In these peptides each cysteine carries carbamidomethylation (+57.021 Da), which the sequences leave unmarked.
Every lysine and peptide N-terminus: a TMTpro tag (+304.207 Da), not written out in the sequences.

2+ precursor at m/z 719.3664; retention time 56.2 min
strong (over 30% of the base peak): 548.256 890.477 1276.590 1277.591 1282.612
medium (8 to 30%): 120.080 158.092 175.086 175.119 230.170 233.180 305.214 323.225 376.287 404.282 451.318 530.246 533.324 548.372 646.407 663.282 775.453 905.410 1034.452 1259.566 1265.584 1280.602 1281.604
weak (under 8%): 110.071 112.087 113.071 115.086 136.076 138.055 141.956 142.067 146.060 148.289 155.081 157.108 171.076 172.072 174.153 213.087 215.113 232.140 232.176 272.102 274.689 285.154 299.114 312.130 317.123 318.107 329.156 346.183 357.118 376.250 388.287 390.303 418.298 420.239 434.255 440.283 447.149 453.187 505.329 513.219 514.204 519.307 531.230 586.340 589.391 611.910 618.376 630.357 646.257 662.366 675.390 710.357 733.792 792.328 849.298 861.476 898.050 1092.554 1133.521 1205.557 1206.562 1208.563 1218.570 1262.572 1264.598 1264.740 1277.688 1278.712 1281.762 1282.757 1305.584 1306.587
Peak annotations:
175.119 y1+
232.140 y2+
346.183 y3+
548.256 y4+
663.282 y5+
792.328 y6+
905.410 y7+
1034.452 y8+
404.282 b1+
533.324 b2+
646.407 b3+
775.453 b4+
890.477 b5+
1092.554 b6+
157.108 y1-H2O+
158.092 y1-NH3+
215.113 y2-NH3+
329.156 y3-NH3+
530.246 y4-H2O+
531.230 y4-NH3+
646.257 y5-NH3+
376.287 a1+
505.329 a2+
710.357 p-H2O++
447.149 int(EDW[Oxidation])
112.087 R-NH3 immonium
305.214 intact tag
Top candidate: VELEDW[Oxidation]NGR
Match probability: 0.90
Also possible: -
PTMs: oxidation on W6
Chemical formula: C56[13C]7H97N15[15N]2O21
Monoisotopic mass: 1436.7220 Da
Mass error: -2.6 ppm
Protein's organism: Homo sapiens
Neutral mass: 1436.718 Da
Residues the ladder does not order: none

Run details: Sample source (organism): Homo sapiens. Protein cleavage by trypsin. Tandem mass spectra were obtained on Orbitrap Exploris 480 by means of HCD fragmentation.